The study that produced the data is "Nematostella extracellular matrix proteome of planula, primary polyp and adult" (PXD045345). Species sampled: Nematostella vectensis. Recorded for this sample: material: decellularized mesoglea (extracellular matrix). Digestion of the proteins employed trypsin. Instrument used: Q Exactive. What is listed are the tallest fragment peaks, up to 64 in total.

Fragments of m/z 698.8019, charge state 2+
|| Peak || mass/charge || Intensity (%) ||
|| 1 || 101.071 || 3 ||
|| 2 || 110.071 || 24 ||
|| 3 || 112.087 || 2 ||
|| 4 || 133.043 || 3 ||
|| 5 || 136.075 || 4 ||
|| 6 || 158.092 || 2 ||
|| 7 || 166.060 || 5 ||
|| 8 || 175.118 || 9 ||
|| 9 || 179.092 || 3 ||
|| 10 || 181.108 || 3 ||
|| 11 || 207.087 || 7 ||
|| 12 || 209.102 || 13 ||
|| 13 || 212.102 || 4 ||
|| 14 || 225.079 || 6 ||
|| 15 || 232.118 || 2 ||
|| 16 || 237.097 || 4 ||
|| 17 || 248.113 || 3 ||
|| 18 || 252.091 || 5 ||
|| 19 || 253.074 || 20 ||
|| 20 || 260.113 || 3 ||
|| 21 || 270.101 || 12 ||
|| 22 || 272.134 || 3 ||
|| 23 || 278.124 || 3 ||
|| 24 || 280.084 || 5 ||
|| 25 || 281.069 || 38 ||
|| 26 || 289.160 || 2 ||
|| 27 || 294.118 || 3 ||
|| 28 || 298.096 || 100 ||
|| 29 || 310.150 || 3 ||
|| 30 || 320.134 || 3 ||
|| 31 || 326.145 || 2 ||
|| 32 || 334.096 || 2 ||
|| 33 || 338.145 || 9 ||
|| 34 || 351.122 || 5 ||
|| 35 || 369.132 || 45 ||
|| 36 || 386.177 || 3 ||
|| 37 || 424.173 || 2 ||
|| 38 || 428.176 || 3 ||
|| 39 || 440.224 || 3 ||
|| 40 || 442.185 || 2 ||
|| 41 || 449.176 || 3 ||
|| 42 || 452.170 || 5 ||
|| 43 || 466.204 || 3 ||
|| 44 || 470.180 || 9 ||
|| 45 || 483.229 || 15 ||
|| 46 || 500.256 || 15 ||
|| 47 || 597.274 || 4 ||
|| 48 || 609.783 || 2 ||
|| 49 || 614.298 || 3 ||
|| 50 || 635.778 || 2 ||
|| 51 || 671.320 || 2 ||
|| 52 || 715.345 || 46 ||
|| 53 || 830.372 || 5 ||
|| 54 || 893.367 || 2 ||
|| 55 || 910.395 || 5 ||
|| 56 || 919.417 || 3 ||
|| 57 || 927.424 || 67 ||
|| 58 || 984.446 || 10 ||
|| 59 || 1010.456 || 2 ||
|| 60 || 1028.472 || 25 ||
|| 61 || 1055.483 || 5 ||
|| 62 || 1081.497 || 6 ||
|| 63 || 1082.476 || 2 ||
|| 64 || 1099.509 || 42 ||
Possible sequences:
- C[+57.0215]HATPDTNPNNR (confidence 0.99)
Calculated monoisotopic mass: 1395.5950 Da
Intensity explained: 77%
Bonds covered: 9 of 11
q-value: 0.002
From protein: Uncharacterized protein (NEMVEDRAFT_v1g238064, A7RGF1)
Residues: 356-367
Species: Nematostella vectensis
Measured neutral mass: 1395.589 Da
Matched peaks:
m/z 175.12: y1
m/z 289.16: y2
m/z 500.26: y4
m/z 614.30: y5
m/z 715.35: y6
m/z 830.37: y7
m/z 927.42: y8
m/z 1028.47: y9
m/z 1099.51: y10
m/z 298.10: b2
m/z 369.13: b3
m/z 470.18: b4
m/z 449.18: b8 2+
m/z 158.09: y1-NH3
m/z 272.13: y2-NH3
m/z 386.18: y3-NH3
m/z 483.23: y4-NH3
m/z 597.27: y5-NH3
m/z 910.40: y8-NH3
m/z 1010.46: y9-H2O
m/z 1081.50: y10-H2O
m/z 1082.48: y10-NH3
m/z 609.78: y11-H2O 2+
m/z 280.08: b2-H2O
m/z 351.12: b3-H2O
m/z 452.17: b4-H2O
m/z 133.04: a1
m/z 270.10: a2
m/z 442.19: a4
m/z 181.11: internal HA-CO
m/z 209.10: internal HA
m/z 212.10: internal NP
m/z 310.15: internal HAT
m/z 326.15: internal NPN
m/z 428.18: internal PDTN
m/z 110.07: immonium H
m/z 112.09: immonium R-NH3